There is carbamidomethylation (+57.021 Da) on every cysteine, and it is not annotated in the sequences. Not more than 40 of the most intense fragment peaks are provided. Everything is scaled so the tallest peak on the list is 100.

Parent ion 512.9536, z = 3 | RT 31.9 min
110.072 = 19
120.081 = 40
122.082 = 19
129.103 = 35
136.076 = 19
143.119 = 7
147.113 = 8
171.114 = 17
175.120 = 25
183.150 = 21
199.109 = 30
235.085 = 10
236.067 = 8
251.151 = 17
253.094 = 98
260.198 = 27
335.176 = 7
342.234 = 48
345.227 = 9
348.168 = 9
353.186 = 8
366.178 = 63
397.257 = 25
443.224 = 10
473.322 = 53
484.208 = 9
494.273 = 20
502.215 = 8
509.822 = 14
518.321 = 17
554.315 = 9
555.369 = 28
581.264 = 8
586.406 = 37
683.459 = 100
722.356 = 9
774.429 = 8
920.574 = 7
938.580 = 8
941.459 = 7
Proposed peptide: TPESSPPGTPIGRIK (prob. 99%)
Theoretical neutral mass: 1535.8308 Da; Share of listed intensity explained: 46%; Protein match: Cadherin-6 (CDH6, P55285); Residues: 277-291; Organism: Homo sapiens; Measured neutral mass: 1535.839 Da; Order not fixed by the main ion series: T1-P2, E3-S5, P7-T9, G12-R13
Labelled peaks:
129.103,y1-H2O+
147.113,y1+
171.114,a2+
199.109,b2+
260.198,y2+
342.234,y6++
353.186,int PPGT
473.322,y4+
484.208,b5-H2O+
502.215,b5+
518.321,y10++
581.264,b6-H2O+
586.406,y5+
683.459,y6+
920.574,y9-H2O+
938.580,y9+

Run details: The sample is from Homo sapiens. Peptides were produced with trypsin as the protease. For these spectra the fragmentation method was HCD.